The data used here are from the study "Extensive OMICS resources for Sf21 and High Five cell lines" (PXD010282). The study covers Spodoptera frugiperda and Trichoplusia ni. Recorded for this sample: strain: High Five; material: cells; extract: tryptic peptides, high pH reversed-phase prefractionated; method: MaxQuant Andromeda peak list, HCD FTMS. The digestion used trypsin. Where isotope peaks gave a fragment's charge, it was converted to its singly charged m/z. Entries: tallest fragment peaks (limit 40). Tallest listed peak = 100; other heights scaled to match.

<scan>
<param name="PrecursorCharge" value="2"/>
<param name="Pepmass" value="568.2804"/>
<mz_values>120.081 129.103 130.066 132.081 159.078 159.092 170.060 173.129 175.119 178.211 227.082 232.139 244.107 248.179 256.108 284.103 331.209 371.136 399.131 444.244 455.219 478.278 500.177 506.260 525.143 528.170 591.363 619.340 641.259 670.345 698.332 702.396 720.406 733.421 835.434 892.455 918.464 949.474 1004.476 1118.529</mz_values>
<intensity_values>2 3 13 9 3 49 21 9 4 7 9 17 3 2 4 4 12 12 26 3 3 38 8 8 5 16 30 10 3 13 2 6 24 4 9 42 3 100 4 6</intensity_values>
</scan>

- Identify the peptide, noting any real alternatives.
  * WGGDELFVGR (99%)

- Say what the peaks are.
  120.081 = immonium F, 159.092 = immonium W, 175.119 = y1, 232.139 = y2, 244.107 = b2, 331.209 = y3, 478.278 = y4, 591.363 = y5, 702.396 = y6-18, 720.406 = y6, 835.434 = y7, 892.455 = y8, 949.474 = y9

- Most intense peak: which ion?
  The peak at m/z 949.474 is y9: the last 9 residues (GGDELFVGR), charge 1+.